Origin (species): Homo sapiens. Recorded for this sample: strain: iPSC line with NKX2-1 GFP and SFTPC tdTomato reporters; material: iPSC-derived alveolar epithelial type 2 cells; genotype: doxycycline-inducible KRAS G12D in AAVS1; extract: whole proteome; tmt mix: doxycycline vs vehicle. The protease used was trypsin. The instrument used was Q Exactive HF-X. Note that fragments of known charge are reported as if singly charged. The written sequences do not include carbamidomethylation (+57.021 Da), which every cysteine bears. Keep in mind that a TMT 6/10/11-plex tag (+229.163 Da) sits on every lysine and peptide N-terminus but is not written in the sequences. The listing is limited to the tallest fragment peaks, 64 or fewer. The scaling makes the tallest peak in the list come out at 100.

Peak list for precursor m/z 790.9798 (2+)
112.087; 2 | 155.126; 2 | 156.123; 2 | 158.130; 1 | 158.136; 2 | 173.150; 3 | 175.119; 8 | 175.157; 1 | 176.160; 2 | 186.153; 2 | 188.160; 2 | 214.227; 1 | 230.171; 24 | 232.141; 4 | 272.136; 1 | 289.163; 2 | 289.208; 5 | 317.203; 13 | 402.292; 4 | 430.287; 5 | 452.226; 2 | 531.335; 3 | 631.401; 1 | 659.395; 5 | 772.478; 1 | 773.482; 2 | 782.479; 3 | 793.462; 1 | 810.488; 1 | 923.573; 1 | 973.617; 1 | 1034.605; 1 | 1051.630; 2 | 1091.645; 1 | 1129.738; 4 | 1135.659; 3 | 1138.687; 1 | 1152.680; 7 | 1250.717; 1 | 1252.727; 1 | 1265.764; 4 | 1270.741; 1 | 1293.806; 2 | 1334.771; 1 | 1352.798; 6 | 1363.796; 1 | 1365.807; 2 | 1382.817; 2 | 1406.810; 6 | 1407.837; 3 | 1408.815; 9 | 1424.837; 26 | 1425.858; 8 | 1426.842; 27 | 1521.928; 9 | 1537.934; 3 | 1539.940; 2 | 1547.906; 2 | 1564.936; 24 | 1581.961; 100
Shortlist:
1. SITQIKYNR (99%)
Formula: C65[13C]8H123N17[15N]2O19
Share of listed intensity explained: 22%
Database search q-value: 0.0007
From protein: Eukaryotic translation initiation factor 3 subunit I (EIF3I, Q13347)
Taxon: Homo sapiens
Order taken from the database: none
Annotated peaks: 230.171 = cleaved tag, 317.203 = b1, 175.119 = y1, 430.287 = b2, 659.395 = b4, 289.208 = a1, 1129.738 = b6, 402.292 = a2, 531.335 = b3, 112.087 = imm. R-NH3, 452.226 = y3, 289.163 = y2, 272.136 = y2-NH3, 631.401 = a4, 772.478 = b5